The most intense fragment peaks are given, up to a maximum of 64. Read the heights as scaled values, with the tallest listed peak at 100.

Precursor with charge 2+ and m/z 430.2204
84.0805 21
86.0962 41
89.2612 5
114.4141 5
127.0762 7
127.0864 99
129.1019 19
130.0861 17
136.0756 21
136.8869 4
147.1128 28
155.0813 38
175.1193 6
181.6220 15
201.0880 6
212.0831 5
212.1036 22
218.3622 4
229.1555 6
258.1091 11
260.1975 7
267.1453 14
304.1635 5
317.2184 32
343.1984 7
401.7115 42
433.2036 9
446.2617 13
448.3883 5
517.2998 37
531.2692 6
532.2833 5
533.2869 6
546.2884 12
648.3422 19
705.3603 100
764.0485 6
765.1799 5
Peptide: GPGMAEGLK
Certainty: 0.99
PTMs: none | Molecular formula: C36H62N10O12S | Theoretical neutral mass: 858.4269 Da | Share of listed intensity explained: 78% | Observed mass: 858.426 Da | Residues the ladder does not order: none
What each peak is:
imm K-17: 84.0805
imm L/I: 86.0962
a2: 127.0864
y1-18: 129.1019
y1-17: 130.0861
y1: 147.1128
b2: 155.0813
internal AE: 201.0880
b3: 212.1036
internal AEG: 258.1091
y2: 260.1975
y3: 317.2184
y8^2+: 401.7115
y4: 446.2617
y5: 517.2998
y6: 648.3422
y7: 705.3603

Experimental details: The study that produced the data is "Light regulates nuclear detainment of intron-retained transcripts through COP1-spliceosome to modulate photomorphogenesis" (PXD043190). Origin (species): Arabidopsis thaliana. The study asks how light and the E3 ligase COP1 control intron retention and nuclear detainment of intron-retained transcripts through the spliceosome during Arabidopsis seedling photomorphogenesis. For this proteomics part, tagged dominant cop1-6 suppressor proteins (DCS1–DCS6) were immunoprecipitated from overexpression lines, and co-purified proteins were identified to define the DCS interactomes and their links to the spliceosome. The enzyme used for digestion was trypsin. Spectra were acquired by HCD fragmentation; the instrument was Orbitrap Fusion.